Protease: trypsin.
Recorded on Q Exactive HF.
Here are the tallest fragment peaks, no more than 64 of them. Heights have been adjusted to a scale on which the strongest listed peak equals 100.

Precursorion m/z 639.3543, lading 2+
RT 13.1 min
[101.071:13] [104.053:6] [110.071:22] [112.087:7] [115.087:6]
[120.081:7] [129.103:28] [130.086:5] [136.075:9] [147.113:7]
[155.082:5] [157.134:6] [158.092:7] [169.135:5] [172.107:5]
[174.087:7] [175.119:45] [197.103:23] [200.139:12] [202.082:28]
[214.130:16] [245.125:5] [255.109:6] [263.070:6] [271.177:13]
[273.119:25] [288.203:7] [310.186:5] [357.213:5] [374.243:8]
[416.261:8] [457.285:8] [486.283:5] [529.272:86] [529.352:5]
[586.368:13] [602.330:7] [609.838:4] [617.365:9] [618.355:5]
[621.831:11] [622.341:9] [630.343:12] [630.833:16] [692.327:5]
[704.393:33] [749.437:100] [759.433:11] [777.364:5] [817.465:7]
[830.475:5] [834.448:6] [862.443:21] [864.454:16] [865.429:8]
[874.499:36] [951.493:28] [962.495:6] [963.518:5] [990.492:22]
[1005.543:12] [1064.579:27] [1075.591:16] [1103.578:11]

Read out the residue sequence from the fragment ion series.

The neutral mass of the precursor (m/z 639.3543, 2+) is 1276.694 Da.

Series: y; read from: C-terminus; start: water plus a proton (19.018):
y1 175.119: +156.101 = R
y2 288.203: +113.084 = L/I
y3 416.261: +128.058 = Q
y4 529.352: +113.091 = L/I
y5 586.368: +57.016 = G
y6 749.437: +163.069 = Y
y7 864.454: +115.017 = D
y8 951.493: +87.039 = S
y9 1064.579: +113.086 = L/I
Difference between MH+ and the last y ion: 213.12 = a gap consistent with G + R, or N + V

b ions, from the N-terminus, starting at a proton (1.007):
b2 214.130: +213.123 = a gap consistent with G + R, or N + V
b 529.272: +315.142 = a gap, not read here
b 692.327: +163.055 = Y
b 862.443: +170.116 = a gap consistent with A + V, or G + L/I
b 990.492: +128.049 = Q
b 1103.578: +113.086 = L/I
MH+ minus water minus the last b ion: 156.11 = R

These singly charged ions give only part of the sequence: <213.123>LSDYGLQLR. L = Leu or Ile.

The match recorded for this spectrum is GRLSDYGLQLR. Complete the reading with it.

Gap 213.123 -> GR (213.123)
Calculated mass 1276.689 Da; observed 1276.694 Da.

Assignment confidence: 0.99
Matched peaks:
y1	175.119
y2	288.203
y3	416.261
y4	529.352
y5	586.368
y6	749.437
y7	864.454
y8	951.493
y9	1064.579
b2	214.130
b5	529.272
b6	692.327
b8	862.443
b9	990.492
b10	1103.578
y1-NH3	158.092
y2-NH3	271.177
y10-NH3 2+	602.330
b2-NH3	197.103
b3-NH3	310.186
a8	834.448
a10	1075.591
precursor-H2O 2+	630.343
precursor-NH3 2+	630.833
imm Q	101.071
imm R-NH3	112.087
imm Y	136.075